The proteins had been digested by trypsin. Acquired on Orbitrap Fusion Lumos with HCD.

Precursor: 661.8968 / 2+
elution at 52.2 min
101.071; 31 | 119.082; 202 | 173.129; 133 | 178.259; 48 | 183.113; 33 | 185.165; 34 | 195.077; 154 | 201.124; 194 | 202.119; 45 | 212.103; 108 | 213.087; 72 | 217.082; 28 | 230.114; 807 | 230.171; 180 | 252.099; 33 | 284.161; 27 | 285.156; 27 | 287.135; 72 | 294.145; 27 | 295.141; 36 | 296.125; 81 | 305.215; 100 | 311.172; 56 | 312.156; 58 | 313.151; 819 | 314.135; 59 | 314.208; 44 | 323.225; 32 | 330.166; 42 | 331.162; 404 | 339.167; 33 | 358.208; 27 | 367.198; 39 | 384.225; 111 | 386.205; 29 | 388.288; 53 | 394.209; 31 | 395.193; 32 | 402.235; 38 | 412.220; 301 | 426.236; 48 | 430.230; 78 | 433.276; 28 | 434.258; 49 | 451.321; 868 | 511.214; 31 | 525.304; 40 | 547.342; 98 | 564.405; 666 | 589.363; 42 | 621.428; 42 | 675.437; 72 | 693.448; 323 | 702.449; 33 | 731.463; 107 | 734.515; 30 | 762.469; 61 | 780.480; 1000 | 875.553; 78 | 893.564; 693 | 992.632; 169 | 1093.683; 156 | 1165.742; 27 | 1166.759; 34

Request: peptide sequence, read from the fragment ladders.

The precursor is at m/z 661.8968, its charge is 2+, and its neutral mass is 1321.779 Da.

Here is the y series, read from the C-terminus and starting from water plus a proton (19.018):
y1 451.321: +432.303 = K(+304.21)
y2 564.405: +113.084 = L/I
y3 693.448: +129.043 = E
y4 780.480: +87.032 = S
y5 893.564: +113.084 = L/I
y6 992.632: +99.068 = V
y7 1093.683: +101.051 = T
Delta mass, final y ion to intact peptide (MH+): 229.10 = possibly Q + T (order not shown)

Starting from a proton (1.007), the b series reads from the N-terminus:
b2 230.114: +229.107 = possibly Q + T (order not shown)
b3 331.162: +101.048 = T
b4 430.230: +99.068 = V

Sequence with mass gaps: <229.107>TVLSELK[+304.2071]. Any L could be I.

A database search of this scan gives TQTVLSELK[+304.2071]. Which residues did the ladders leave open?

229.107 = TQ (calculated 229.106)
Peptide mass: 1321.778 Da (calculated).

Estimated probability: 99%
Fragment annotation: 101.071 [immonium Q], 173.129 [int(TV-CO)], 183.113 [int(TV-H2O)], 201.124 [int(TV)], 202.119 [a2+], 212.103 [b2-H2O+], 213.087 [b2-NH3+], 217.082 [int(SE)], 230.114 [b2+], 305.215 [tag ion], 312.156 [int(LSE-H2O)], 313.151 [b3-H2O+], 314.135 [b3-NH3+], 314.208 [int(TVL)], 330.166 [int(LSE)], 331.162 [b3+], 402.235 [a4+], 412.220 [b4-H2O+], 430.230 [b4+], 451.321 [y1+], 525.304 [b5-H2O+], 547.342 [y7++], 564.405 [y2+], 675.437 [y3-H2O+], 693.448 [y3+], 762.469 [y4-H2O+], 780.480 [y4+], 875.553 [y5-H2O+], 893.564 [y5+], 992.632 [y6+], 1093.683 [y7+]